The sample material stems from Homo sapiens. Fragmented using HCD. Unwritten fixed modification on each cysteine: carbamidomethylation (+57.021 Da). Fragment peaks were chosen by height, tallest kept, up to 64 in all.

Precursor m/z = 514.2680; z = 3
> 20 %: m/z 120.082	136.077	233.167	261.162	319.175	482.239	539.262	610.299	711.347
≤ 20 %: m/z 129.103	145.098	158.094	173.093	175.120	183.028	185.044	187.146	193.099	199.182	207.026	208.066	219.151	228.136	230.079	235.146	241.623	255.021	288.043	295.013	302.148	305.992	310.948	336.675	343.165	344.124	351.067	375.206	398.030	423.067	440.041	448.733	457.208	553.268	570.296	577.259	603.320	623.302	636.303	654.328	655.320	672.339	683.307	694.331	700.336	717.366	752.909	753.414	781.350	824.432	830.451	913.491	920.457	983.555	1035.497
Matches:
  FLLNDNLTAGYGSR (prob. 99%)
Mods: none | Molecular formula: C68H105N19O22 | Monoisotopic mass: 1539.7682 Da | Precursor error: +9.1 ppm | Cleavages seen: 9 of 13 | Observed mass: 1539.782 Da
Identified fragments:
ion	m/z
F immonium	120.082
Y immonium	136.077
internal TA-CO	145.098
y1-NH3	158.094
internal TA	173.093
y1	175.120
internal LN	228.136
internal ND	230.079
a2	233.167
y4²⁺	241.623
b2	261.162
y3-NH3	302.148
y3	319.175
internal LND	343.165
internal NDN	344.124
internal LNDN	457.208
y4	482.239
y5	539.262
b5	603.320
y6	610.299
b6-NH3	700.336
y7	711.347
b6	717.366
y8	824.432
b7	830.451
b8-H2O	913.491
y10-H2O	1035.497